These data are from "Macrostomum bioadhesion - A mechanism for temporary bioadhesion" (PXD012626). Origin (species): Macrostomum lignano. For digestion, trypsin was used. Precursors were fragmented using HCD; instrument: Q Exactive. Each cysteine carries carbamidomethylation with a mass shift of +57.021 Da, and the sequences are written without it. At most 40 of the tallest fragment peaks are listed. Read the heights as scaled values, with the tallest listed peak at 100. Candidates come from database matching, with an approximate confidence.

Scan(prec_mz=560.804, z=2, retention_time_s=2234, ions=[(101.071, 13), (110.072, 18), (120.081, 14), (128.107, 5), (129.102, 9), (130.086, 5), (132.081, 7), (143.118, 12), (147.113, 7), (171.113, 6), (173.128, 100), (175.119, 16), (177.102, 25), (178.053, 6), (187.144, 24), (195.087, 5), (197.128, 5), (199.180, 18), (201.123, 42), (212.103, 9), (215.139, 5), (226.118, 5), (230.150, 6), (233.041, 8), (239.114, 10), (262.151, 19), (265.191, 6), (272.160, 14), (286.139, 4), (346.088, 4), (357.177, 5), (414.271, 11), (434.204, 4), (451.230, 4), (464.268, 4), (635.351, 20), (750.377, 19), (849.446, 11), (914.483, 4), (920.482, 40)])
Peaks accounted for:
- y1 +R, 175.119
- y3 +FE, 451.230
- y5 +AI, 635.351
- y6 +D, 750.377
- y7 +V, 849.446
- y8 +A, 920.482
- b2 +TV, 201.123
- b3 +A, 272.160
- y3-NH3, 434.204
- a2, 173.128
- internal-VA-CO, 143.118
- internal-VA, 171.113
- internal-AVD, 286.139
- internal-AVDA, 357.177
- imm. F, 120.081
Match: TVAVDAIFER (confident)
PTMs: none | Molecular formula: C50H81N13O16 | Theoretical neutral mass: 1119.5924 Da | Backbone bonds with an ion: 6 of 9 | Precursor neutral mass: 1119.593 Da